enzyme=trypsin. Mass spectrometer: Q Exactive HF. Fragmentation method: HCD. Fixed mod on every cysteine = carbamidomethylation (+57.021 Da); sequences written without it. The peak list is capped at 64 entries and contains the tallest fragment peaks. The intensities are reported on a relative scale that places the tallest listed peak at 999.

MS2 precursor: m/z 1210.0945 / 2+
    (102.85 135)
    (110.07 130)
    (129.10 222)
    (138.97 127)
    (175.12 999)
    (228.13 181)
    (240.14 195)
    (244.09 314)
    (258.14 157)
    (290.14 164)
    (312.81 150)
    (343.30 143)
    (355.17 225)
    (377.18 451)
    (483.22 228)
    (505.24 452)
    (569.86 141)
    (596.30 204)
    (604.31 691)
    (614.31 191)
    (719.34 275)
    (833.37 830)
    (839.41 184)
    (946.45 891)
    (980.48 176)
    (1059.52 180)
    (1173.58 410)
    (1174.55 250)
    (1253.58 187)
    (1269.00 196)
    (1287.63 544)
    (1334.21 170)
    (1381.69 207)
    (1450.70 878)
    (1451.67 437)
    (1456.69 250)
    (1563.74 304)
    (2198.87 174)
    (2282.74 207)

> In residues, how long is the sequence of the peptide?
Length: 20 residues.

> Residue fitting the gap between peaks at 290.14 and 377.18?
Gap of 87.04 observed, consistent with residue mass 87.03 for serine (S).

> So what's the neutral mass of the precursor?
M = (m/z − 1.00728) × 2 = 2418.174 Da.

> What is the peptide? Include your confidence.
EKDQLNQLYNNIINDVQSDR
Probability correct: 99%

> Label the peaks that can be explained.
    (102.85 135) [?]
    (110.07 130) [?]
    (129.10 222) [?]
    (138.97 127) [?]
    (175.12 999) [y1]
    (228.13 181) [int. LN]
    (240.14 195) [b2-H2O]
    (244.09 314) [int. DQ]
    (258.14 157) [b2]
    (290.14 164) [y2]
    (312.81 150) [?]
    (343.30 143) [?]
    (355.17 225) [b3-H2O]
    (377.18 451) [y3]
    (483.22 228) [b4-H2O]
    (505.24 452) [y4]
    (569.86 141) [?]
    (596.30 204) [b5-H2O]
    (604.31 691) [y5]
    (614.31 191) [b5]
    (719.34 275) [y6]
    (833.37 830) [y7]
    (839.41 184) [?]
    (946.45 891) [y8]
    (980.48 176) [?]
    (1059.52 180) [?]
    (1173.58 410) [y10]
    (1174.55 250) [?]
    (1253.58 187) [?]
    (1269.00 196) [?]
    (1287.63 544) [y11]
    (1334.21 170) [?]
    (1381.69 207) [?]
    (1450.70 878) [y12]
    (1451.67 437) [?]
    (1456.69 250) [b12-NH3]
    (1563.74 304) [?]
    (2198.87 174) [?]
    (2282.74 207) [?]